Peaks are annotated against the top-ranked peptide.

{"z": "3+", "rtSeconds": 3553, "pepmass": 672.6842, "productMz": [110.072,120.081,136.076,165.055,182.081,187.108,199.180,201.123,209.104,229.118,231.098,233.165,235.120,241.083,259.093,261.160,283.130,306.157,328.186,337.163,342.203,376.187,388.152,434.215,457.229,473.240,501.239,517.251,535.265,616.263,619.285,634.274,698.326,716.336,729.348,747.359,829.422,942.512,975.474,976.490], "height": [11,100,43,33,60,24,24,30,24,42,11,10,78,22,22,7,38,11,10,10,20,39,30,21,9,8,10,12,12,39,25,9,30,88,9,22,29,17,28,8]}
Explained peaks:
| m/z | ion |
|---|---|
| 110.07 | imm. H |
| 120.08 | imm. F |
| 136.08 | imm. Y |
| 182.08 | y_1 |
| 201.12 | int LD-CO |
| 209.10 | int HA |
| 229.12 | int LD |
| 231.10 | a_2 |
| 233.17 | int FL-CO |
| 235.12 | int PH |
| 241.08 | b_2-H2O |
| 259.09 | b_2 |
| 261.16 | int FL |
| 283.13 | y_2 |
| 306.16 | int PHA |
| 328.19 | int LDV |
| 337.16 | int HAQ |
| 342.20 | int LDL |
| 376.19 | int FLD |
| 388.15 | b_3-H2O |
| 434.22 | int PHAQ |
| 457.23 | int DLLD |
| 501.24 | b_4-H2O |
| 535.27 | int PHAQT |
| 616.26 | b_5-H2O |
| 619.29 | y_5 |
| 634.27 | b_5 |
| 698.33 | y_6-H2O |
| 716.34 | y_6 |
| 729.35 | b_6-H2O |
| 747.36 | b_6 |
| 829.42 | y_7 |
| 942.51 | y_8 |
| 975.47 | b_8 |
Candidate peptides: {"EEFLDLLDVLLPHAQTY": "99%"}
Molecular formula: C94H142N20O29; Calculated monoisotopic mass: 2015.0252 Da; Protein's organism: Homo sapiens; Precursor neutral mass: 2015.031 Da; Order taken from the database: F3-D5, L7-D8, H13-Q15

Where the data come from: Source organism: Homo sapiens. Spectra were acquired by HCD fragmentation.